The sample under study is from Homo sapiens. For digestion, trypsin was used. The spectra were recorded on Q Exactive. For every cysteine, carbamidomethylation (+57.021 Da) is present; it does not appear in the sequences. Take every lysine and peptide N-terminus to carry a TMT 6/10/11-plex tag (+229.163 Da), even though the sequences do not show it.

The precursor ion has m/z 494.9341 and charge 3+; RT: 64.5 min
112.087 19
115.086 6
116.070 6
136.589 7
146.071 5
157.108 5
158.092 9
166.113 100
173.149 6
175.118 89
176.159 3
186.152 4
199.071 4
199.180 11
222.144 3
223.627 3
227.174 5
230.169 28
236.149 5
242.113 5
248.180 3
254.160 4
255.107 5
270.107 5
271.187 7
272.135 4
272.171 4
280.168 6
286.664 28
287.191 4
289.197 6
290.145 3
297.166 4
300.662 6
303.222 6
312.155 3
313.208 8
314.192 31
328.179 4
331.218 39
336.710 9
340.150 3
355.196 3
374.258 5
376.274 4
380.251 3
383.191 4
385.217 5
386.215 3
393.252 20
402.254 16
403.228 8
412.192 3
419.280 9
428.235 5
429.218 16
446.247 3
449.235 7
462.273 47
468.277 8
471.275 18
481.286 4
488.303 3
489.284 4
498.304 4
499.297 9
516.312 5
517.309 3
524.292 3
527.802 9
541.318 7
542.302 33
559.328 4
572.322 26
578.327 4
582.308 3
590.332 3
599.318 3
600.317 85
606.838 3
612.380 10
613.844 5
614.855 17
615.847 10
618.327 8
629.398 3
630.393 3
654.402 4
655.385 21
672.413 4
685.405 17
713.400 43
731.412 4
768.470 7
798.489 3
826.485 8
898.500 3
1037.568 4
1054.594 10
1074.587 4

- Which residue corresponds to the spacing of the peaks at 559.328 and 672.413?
  The spacing of 113.085 matches leucine or isoleucine (L/I), whose residue mass is 113.084.

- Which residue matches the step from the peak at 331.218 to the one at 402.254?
  Taking the difference yields 71.036, in agreement with alanine (A), residue mass 71.037.

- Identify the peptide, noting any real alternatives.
  TAS(ph)ELLLDRR
Match confidence: 99%

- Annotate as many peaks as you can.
  166.11 is y2(2+) | 175.12 is y1 | 600.32 is b4-H3PO4 | 462.27 is prec-H3PO4(3+) | 713.40 is b5-H3PO4 | 331.22 is b1 | 542.30 is y4-NH3 | 314.19 is y2-NH3 | 230.17 is intact tag | 655.39 is y5-NH3 | 393.25 is y6(2+) | 112.09 is immonium R-NH3 | 471.28 is b3-H3PO4 | 402.25 is b2 | 429.22 is y3-NH3 | 199.18 is internal-LL-CO | 1054.59 is b8-H3PO4 | 527.80 is y9-H3PO4(2+) | 158.09 is y1-NH3 | 336.71 is y5(2+) | 313.21 is y2-H2O | 826.49 is b6-H3PO4 | 768.47 is y6-NH3 | 541.32 is y4-H2O | 280.17 is y4(2+) | 303.22 is a1 | 374.26 is a2 | 385.22 is internal-LDR | 428.24 is y3-H2O | 227.17 is internal-LL | 157.11 is y1-H2O | 654.40 is y5-H2O | 559.33 is y4 | 272.14 is internal-DR | 498.30 is internal-LLDR | 672.41 is y5 | 446.25 is y3 | 223.63 is y3(2+)